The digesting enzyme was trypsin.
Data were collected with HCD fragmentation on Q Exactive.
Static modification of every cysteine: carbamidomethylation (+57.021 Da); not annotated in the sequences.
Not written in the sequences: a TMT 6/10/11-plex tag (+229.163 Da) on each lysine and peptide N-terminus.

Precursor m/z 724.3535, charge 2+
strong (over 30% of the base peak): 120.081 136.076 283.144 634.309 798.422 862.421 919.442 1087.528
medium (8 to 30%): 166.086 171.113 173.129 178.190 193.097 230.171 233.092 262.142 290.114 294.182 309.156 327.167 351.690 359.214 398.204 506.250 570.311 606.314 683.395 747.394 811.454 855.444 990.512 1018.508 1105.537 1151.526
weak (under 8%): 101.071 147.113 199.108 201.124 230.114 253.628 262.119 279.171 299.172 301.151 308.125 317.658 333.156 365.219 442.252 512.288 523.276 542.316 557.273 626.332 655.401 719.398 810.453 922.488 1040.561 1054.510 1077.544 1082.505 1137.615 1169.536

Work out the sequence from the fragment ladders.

Charge 2+ and m/z 724.3535 put the neutral mass of the precursor at 1446.692 Da.

Starting from a proton (1.007), the b series reads from the N-terminus:
b1 359.214: +358.207 = E with the terminal +229.16
b2 506.250: +147.036 = M(+15.99)
b3 634.309: +128.059 = Q
b4 747.394: +113.085 = L/I
b5 862.421: +115.027 = D
b6 919.442: +57.021 = G
b7 1082.505: +163.063 = Y
b8 1169.536: +87.031 = S
From the last b ion to the whole peptide (MH+, less water): 260.15 = a gap, perhaps F + L/I

Result: EM[Oxidation]QLDGYS[260.15 Da], incomplete where a mass is shown. Leu and Ile weigh the same, so both are written L.

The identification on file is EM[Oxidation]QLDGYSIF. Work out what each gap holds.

260.15 = IF (calculated 260.152)
Peptide mass: 1446.690 Da (calculated).

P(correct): 99%
Marked peaks: immonium Q at 101.071, immonium F at 120.081, immonium Y at 136.076, y1 at 166.086, int SI-CO at 173.129, int SI at 201.124, intact tag at 230.171, y2 at 279.171, int GYS-H2O at 290.114, int GYS at 308.125, b1 at 359.214, b2-CH4SO at 442.252, b2 at 506.250, b3-CH4SO at 570.311, a3 at 606.314, b3 at 634.309, b4-CH4SO at 683.395, a4 at 719.398, b4 at 747.394, b5-CH4SO at 798.422, b6-CH4SO at 855.444, b5 at 862.421, b6 at 919.442, b7-CH4SO at 1018.508, a7 at 1054.510, b7 at 1082.505, b8-CH4SO at 1105.537, b8-H2O at 1151.526, b8 at 1169.536